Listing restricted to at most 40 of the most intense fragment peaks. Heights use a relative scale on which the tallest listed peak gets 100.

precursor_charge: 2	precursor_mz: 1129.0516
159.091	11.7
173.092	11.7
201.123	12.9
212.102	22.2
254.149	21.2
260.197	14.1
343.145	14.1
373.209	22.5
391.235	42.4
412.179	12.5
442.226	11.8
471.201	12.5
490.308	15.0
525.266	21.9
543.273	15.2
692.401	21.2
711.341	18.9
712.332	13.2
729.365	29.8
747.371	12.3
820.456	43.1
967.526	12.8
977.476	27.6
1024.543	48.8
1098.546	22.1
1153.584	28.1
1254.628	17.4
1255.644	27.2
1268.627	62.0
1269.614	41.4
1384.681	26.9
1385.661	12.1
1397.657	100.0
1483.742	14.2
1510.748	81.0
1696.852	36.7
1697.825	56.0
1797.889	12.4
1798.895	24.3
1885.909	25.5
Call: LSATSTWLEDEGFGATTVMLK 99%
Monoisotopic mass: 2256.0984 Da; Precursor error: -4.3 ppm; Matched intensity: 64%; Bond coverage: 15 of 20; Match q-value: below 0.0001; Residues the ladder does not order: L1-S2, A3-T4, G14-A15, L20-K21
Peaks accounted for:
159.091: imm W
173.092: internal AT
201.123: b2
254.149: b3-H2O
260.197: y2
373.209: b4
391.235: y3
442.226: b5-H2O
490.308: y4
543.273: b6-H2O
692.401: y6
729.365: b7-H2O
747.371: b7
820.456: y8
967.526: y9
1024.543: y10
1153.584: y11
1268.627: y12
1397.657: y13
1510.748: y14
1696.852: y15
1797.889: y16
1798.895: y16 isotope

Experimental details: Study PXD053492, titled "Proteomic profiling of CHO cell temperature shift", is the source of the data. This sample is of Cricetulus griseus origin. The sample: strain: CHO-K1 (monoclonal antibody producing); material: cells; medium: SFM-II; treatment: 37 °C (no shift). Digestion: trypsin. Fragmentation was carried out by HCD, with Orbitrap Eclipse as the instrument.